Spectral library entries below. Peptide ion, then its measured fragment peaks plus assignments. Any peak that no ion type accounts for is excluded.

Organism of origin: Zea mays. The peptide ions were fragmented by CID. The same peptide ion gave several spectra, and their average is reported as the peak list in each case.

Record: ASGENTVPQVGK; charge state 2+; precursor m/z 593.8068
528.311:100 y5
204.128:25 y2
303.197:25 y3
198.086:17 b3-H2O
325.182:17 int. VPQ
627.376:17 y6
659.300:17 b7
728.430:17 y7
842.473:17 y8
130.082:8 y1-NH3
131.078:8 a2
141.064:8 b2-H2O
159.077:8 b2
Match probability: 99%

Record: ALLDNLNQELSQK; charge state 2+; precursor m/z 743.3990
846.422:100 y7
732.379:38 y6
1188.574:37 y10
362.196:36 y3
1073.550:31 y9
959.502:30 y8
475.280:25 y4
623.337:23 b6-NH3
604.323:16 y5
510.257:15 b5-NH3
1301.656:14 y11
715.351:14 y6-NH3
651.330:14 y11 2+
829.392:13 y7-NH3
734.389:13 prec-H2O 2+
1011.495:11 b9
1074.538:11 y9 13C
298.212:11 b3
640.356:10 b6
527.277:10 b5
734.874:10 prec-NH3 2+
642.814:10 y11-NH3 2+
413.232:9 b4
737.371:8 b7-NH3
707.869:8 y12 2+
941.489:8 y8-H2O
754.403:7 b7
258.141:7 y2-NH3
1124.583:6 b10
828.399:6 y7-H2O
642.328:6 y11-H2O 2+
612.355:5 a6
942.481:5 y8-NH3
Match probability: 99%

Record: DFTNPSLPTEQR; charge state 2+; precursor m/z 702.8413
927.476:100 y8
630.311:89 y5
830.425:21 y7
464.240:20 y8 2+
743.394:19 y6
1041.520:18 y9
694.321:15 prec-NH3 2+
460.175:13 b4-H2O
235.103:12 a2
346.134:12 b3-H2O
364.144:11 b3
521.261:10 y9 2+
478.185:9 b4
693.826:9 prec-H2O 2+
263.098:9 b2
775.352:9 b7
1142.565:8 y10
757.338:8 b7-H2O
533.261:7 y4
613.282:6 y5-NH3
Match probability: 99%

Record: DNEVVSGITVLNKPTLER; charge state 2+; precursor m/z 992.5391
615.337:100 y5
359.113:87 b3
458.183:81 b4
714.405:56 y13 2+
970.554:53 y8
743.429:49 y6
557.248:47 b5
1170.669:46 y10
1427.808:45 y13
983.514:42 prec-H2O 2+
1069.620:36 y9
857.473:35 y7
814.387:29 b8
996.492:25 b10-H2O
915.434:22 b9
897.415:22 b9-H2O
Match probability: 99%